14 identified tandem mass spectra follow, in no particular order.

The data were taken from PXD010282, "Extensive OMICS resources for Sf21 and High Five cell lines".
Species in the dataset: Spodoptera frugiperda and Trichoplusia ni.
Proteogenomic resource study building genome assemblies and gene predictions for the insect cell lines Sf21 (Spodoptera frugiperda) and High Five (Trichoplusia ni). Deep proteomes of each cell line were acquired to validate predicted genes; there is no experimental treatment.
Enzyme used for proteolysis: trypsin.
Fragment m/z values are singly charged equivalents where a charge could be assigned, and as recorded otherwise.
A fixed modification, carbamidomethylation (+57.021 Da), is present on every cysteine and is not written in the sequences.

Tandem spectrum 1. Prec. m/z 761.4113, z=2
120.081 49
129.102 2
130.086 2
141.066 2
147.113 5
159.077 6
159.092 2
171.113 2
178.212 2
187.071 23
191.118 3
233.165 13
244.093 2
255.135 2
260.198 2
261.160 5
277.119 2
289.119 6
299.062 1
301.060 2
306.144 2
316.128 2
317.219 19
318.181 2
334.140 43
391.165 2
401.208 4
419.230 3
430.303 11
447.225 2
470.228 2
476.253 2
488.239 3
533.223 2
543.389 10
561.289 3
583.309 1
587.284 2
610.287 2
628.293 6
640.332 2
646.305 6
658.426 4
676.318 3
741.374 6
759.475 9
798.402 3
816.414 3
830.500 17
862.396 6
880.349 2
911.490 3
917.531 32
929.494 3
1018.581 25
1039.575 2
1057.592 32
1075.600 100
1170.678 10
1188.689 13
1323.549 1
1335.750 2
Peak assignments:
y1 147.113
y2 260.198
y3 317.219
y4 430.303
y5 543.389
y8 830.500
y9 917.531
y10 1018.581
y11 1075.600
y12 1188.689
y13 1335.750
b2 187.071
b3 334.140
b4 447.225
y1-H2O 129.102
y1-NH3 130.086
y11-H2O 1057.592
y12-H2O 1170.678
b3-H2O 316.128
b6-H2O 587.284
a2 159.077
a3 306.144
a4 419.230
internal LG 171.113
internal FL-CO 233.165
internal FL 261.160
internal EF 277.119
internal FLG 318.181
imm F 120.081
Sequence: GEFLGTSATDLIGLK, near certain, 99%
Formula: C68H112N16O23
Stretches of unproven order: G1-E2, A8-D10

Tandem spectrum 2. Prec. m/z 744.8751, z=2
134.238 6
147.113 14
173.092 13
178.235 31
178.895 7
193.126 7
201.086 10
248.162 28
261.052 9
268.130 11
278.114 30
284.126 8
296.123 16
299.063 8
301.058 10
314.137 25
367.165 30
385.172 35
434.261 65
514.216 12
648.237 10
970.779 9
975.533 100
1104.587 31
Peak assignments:
y1 147.113
y2 248.162
y4 434.261
y9 975.533
y10 1104.587
b3 314.137
b4 385.172
b5 514.216
b3-H2O 296.123
b4-H2O 367.165
internal TA 173.092
internal AE 201.086
Sequence: (pyro)-QTTAEGEEIISVTK, very likely, 90%
Formula: C63H105N15O26
Stretches of unproven order: Q1-T3, G6-I10, S11-V12

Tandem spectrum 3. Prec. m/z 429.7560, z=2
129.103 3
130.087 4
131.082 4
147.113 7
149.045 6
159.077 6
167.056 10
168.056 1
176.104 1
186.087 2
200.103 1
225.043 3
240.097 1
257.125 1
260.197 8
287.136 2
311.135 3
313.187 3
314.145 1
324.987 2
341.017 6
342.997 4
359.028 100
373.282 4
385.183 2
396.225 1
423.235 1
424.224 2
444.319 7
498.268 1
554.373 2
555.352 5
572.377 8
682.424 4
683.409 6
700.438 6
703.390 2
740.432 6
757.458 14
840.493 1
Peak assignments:
y1 147.113
y2 260.197
y3 373.282
y4 444.319
y5 572.377
y6 700.438
y7 757.458
b2 159.077
b3 287.136
y1-H2O 129.103
y1-NH3 130.087
y5-NH3 555.352
y6-NH3 683.409
y7-NH3 740.432
a2 131.082
internal QAL 313.187
internal GQQ 314.145
internal GQQA 385.183
Sequence: TGQQALLK, near certain, 99%
Formula: C37H67N11O12
Stretches of unproven order: none

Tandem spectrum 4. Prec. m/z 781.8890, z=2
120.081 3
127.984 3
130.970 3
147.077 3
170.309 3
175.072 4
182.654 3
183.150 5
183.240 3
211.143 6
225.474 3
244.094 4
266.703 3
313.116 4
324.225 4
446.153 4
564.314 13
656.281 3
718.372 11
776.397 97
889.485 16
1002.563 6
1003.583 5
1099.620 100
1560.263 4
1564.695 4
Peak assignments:
y4 564.314
y6 776.397
y7 889.485
y8 1002.563
y9 1099.620
b2 175.072
b3-H2O 244.094
b5-H2O 446.153
b7-H2O 656.281
a2 147.077
internal PL-CO 183.150
internal PL 211.143
imm F 120.081
Sequence: SSSSDPLLPDLFER, very likely, 90%
Formula: C68H107N17O25
Stretches of unproven order: S3-D5, P9-D10, L11-R14

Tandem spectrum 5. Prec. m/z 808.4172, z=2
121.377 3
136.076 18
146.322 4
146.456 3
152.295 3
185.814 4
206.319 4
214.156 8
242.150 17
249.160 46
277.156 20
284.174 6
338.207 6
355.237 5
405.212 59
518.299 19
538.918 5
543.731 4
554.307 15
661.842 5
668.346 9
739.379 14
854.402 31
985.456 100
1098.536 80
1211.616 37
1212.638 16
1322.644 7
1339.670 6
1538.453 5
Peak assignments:
y2 284.174
y5 554.307
y6 668.346
y7 739.379
y8 854.402
y9 985.456
y10 1098.536
y11 1211.616
y12 1339.670
b2 277.156
b3 405.212
b4 518.299
y12-NH3 1322.644
y12-NH3 2+ 661.842
a2 249.160
internal IQ-CO 214.156
internal IQ 242.150
imm Y 136.076
Sequence: YIQLIMDANAQAHK, near certain, 99%
Formula: C71H114N20O21S
Stretches of unproven order: Y1-I2, A10-A12, H13-K14

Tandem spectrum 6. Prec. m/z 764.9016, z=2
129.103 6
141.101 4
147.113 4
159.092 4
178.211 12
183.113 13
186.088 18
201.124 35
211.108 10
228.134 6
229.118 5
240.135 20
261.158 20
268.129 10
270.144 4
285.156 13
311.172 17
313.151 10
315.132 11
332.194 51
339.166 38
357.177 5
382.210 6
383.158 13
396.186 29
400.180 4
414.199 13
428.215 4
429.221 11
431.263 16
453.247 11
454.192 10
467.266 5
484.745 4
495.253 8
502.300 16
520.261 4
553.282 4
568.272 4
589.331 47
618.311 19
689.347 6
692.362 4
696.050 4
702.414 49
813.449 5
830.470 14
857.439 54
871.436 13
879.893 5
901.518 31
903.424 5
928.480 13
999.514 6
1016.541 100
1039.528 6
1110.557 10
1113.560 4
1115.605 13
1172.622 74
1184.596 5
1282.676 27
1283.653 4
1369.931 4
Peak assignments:
y1 147.113
y3 261.158
y4 332.194
y5 431.263
y6 502.300
y7 589.331
y8 702.414
y9 830.470
y10 901.518
y11 1016.541
y12 1115.605
y13 1172.622
b2 229.118
b3 357.177
b4 414.199
y1-H2O 129.103
y9-NH3 813.449
y11-NH3 999.514
y14-H2O 1282.676
y14-NH3 1283.653
b2-H2O 211.108
b3-H2O 339.166
b4-H2O 396.186
b5-H2O 495.253
a2 201.124
internal QG 186.088
internal VQ 228.134
internal VQG 285.156
internal DAQ 315.132
internal DAQI 428.215
Sequence: EVQGVDAQISAVAGGK, near certain, 99%
Formula: C64H109N19O24
Stretches of unproven order: E1-V2

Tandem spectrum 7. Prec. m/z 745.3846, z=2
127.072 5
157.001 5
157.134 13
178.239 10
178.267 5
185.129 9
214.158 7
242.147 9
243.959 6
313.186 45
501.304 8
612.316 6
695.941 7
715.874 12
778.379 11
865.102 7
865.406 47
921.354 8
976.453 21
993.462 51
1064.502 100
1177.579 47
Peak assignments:
y7 778.379
y8 865.406
y9 993.462
y10 1064.502
y11 1177.579
b2 185.129
b3 313.186
a2 157.134
Sequence: ALQLAQSNSSDSLR, very likely, 90%
Formula: C60H104N20O24
Stretches of unproven order: A1-L2, N8-R14

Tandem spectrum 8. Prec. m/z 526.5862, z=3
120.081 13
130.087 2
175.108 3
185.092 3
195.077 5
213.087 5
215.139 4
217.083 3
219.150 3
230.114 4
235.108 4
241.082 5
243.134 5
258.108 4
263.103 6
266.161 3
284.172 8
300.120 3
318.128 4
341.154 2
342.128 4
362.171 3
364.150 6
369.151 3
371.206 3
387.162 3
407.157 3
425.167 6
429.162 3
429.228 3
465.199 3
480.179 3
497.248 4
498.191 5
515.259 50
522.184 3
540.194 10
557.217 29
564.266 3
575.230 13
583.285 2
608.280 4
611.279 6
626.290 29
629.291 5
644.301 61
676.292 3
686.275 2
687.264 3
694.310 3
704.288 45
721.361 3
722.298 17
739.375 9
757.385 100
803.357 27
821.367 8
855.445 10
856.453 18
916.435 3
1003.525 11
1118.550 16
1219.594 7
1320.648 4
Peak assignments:
y2 284.172
y3 371.206
y5 515.259
y6 644.301
y7 757.385
y8 856.453
y9 1003.525
y10 1118.550
y11 1219.594
y12 1320.648
b2 258.108
b5 575.230
b6 722.298
b7 821.367
y1-NH3 130.087
y2-H2O 266.161
y5-H2O 497.248
y6-H2O 626.290
y7-H2O 739.375
b2-NH3 241.082
b3-NH3 342.128
b5-H2O 557.217
b6-H2O 704.288
b7-H2O 803.357
b8-H2O 916.435
a2 230.114
a6 694.310
internal LE-CO 215.139
internal TD 217.083
internal DF-CO 235.108
internal LE 243.134
internal DF 263.103
internal TTD-H2O 300.120
internal TTD 318.128
internal DFV 362.171
internal TDF 364.150
internal SGSH 369.151
internal TTDF 465.199
imm F 120.081
Sequence: QETTDFVLESGSHK, near certain, 99%
Formula: C67H104N18O26
Stretches of unproven order: Q1-E2, S10-G11, H13-K14

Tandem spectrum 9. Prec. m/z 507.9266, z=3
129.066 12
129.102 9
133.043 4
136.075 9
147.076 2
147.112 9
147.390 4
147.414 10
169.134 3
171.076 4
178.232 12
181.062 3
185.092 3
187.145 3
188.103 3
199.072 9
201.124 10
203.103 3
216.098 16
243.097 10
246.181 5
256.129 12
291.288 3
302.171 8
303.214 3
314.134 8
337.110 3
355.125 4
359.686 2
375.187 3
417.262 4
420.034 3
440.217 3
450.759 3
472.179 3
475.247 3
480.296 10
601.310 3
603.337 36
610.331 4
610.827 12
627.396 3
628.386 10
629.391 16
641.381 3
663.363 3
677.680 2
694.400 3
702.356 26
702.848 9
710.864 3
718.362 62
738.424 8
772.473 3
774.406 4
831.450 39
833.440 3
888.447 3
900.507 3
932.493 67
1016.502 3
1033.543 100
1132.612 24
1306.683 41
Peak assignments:
y1 147.112
y2 303.214
y3 417.262
y4 603.337
y4 2+ 302.171
y5 718.362
y5 2+ 359.686
y6 831.450
y7 932.493
y8 1033.543
y9 1132.612
y10 2+ 610.331
y11 1306.683
y12 2+ 710.864
b2 216.098
y1-H2O 129.102
y12-NH3 2+ 702.356
b2-NH3 199.072
a2 188.103
internal TT-H2O 185.092
internal VT 201.124
internal TT 203.103
internal SSVT 375.187
Sequence: TNSSVTTLDWNRK, near certain, 99%
Formula: C64H104N20O23
Stretches of unproven order: none

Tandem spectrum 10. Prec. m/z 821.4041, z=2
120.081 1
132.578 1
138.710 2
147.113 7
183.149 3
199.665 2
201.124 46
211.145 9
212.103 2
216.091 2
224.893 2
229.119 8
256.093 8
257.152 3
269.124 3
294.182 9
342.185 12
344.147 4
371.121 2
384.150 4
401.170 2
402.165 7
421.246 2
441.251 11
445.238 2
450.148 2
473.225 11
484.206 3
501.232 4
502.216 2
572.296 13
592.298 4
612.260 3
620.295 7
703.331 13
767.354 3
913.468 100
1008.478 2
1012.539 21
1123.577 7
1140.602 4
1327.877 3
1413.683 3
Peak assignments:
y1 147.113
y2 294.182
y3 441.251
y4 572.296
y5 703.331
y7 913.468
y8 1012.539
y9 1140.602
y12 1413.683
b2 229.119
b3 344.147
b4 401.170
b5 502.216
y9-NH3 1123.577
b5-H2O 484.206
b6-H2O 612.260
a2 201.124
internal PI-CO 183.149
internal PI 211.145
internal PIM 342.185
internal DGTQ 402.165
internal PIMM 473.225
internal PIMMF 620.295
imm F 120.081
Sequence: DIDGTQVPIMMFFK, near certain, 99%
Formula: C75H116N16O21S2
Stretches of unproven order: D1-I2, P8-I9

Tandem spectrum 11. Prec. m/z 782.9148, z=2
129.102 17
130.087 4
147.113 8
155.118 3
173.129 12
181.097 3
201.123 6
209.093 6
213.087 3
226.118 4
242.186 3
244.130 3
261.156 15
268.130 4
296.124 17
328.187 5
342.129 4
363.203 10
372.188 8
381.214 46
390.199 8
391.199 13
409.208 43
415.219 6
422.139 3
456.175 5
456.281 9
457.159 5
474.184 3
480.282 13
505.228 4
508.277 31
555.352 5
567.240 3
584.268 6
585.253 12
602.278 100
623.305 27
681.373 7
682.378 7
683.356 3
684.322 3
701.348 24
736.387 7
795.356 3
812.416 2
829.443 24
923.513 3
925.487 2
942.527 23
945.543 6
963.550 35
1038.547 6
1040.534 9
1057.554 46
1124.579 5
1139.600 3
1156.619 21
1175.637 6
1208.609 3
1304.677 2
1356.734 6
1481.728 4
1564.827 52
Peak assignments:
y1 147.113
y2 261.156
y3 390.199
y4 505.228
y5 602.278
y6 701.348
y7 829.443
y8 942.527
y9 1057.554
y10 1156.619
y12 1356.734
b2 209.093
b3 296.124
b4 409.208
b5 508.277
b6 623.305
b7 736.387
b9 963.550
b11 1175.637
b12 1304.677
y1-H2O 129.102
y1-NH3 130.087
y2-NH3 244.130
y3-H2O 372.188
y5-H2O 584.268
y5-NH3 585.253
y6-NH3 684.322
y7-NH3 812.416
y9-NH3 1040.534
y10-NH3 1139.600
b4-H2O 391.199
b9-H2O 945.543
a2 181.097
a3 268.130
a4 381.214
a5 480.282
parent 1564.827
internal SL-CO 173.129
internal SL 201.123
internal PD 213.087
internal IK 242.186
internal LVD 328.187
internal PDE 342.129
internal SLVD 415.219
internal PDEN 456.175
internal VDIK 456.281
Sequence: (pyro)-QPSLVDIKVPDENK, near certain, 99%
Formula: C69H113N17O24
Stretches of unproven order: Q1-P2

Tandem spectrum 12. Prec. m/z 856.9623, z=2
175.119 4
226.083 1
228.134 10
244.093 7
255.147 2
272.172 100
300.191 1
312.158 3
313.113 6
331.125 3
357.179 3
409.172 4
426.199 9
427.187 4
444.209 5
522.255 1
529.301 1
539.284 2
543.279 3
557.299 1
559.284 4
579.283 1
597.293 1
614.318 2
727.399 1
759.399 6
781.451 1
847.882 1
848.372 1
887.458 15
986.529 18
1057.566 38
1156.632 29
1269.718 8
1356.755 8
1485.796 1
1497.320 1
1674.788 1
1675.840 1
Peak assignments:
y1 175.119
y2 272.172
y5 559.284
y7 759.399
y8 887.458
y9 986.529
y10 1057.566
y11 1156.632
y12 1269.718
y13 1356.755
y14 1485.796
b2 228.134
b3 357.179
b4 444.209
b5 557.299
b7 727.399
y2-NH3 255.147
b4-H2O 426.199
b4-NH3 427.187
b5-H2O 539.284
a5 529.301
internal NE-H2O 226.083
internal NE 244.093
internal SLV 300.191
internal NES-H2O 313.113
internal NES 331.125
Sequence: INESLVAVQTVTADPR, near certain, 99%
Formula: C73H125N21O26
Stretches of unproven order: I1-N2, T10-V11, T12-D14

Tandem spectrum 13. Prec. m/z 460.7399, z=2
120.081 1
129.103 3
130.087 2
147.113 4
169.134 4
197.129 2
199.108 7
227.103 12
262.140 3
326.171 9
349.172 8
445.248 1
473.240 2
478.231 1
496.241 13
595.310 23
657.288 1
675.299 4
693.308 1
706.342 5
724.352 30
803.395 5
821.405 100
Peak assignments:
y1 147.113
y2 262.140
y3 349.172
y4 496.241
y5 595.310
y6 724.352
y7 821.405
b2 197.129
b3 326.171
y1-H2O 129.103
y1-NH3 130.087
y4-H2O 478.231
y6-H2O 706.342
y7-H2O 803.395
a2 169.134
internal PE-CO 199.108
internal PE 227.103
internal PEVF 473.240
internal PEVFSD 675.299
imm F 120.081
Sequence: VPEVFSDK, near certain, 99%
Formula: C42H65N9O14
Stretches of unproven order: none

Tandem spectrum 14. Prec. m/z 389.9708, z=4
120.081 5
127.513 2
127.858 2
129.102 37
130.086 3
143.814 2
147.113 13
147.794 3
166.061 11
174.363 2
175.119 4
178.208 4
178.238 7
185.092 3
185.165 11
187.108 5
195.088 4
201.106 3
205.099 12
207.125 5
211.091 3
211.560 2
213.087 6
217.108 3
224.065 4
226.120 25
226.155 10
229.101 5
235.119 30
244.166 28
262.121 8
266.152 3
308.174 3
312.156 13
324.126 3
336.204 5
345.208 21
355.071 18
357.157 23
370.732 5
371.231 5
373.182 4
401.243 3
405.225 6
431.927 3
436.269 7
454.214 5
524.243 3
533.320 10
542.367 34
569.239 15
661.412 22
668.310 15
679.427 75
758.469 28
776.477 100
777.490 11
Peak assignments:
y1 147.113
y2 244.166
y5 542.367
y6 679.427
y7 776.477
b2 229.101
b3 357.157
b4 454.214
b5 569.239
b6 668.310
y1-H2O 129.102
y1-NH3 130.086
y2-H2O 226.155
b2-H2O 211.091
a2 201.106
internal PD-CO 185.092
internal HG 195.088
internal PH-CO 207.125
internal PD 213.087
internal PQ 226.120
internal PH 235.119
internal HGL 308.174
internal PDV 312.156
internal LPHG 405.225
internal HGLK 436.269
internal PHGLK 533.320
Sequence: MPQPDVLPHGLKPK, near certain, 98%
Formula: C71H117N19O18S
Stretches of unproven order: M1-P2, G10-K12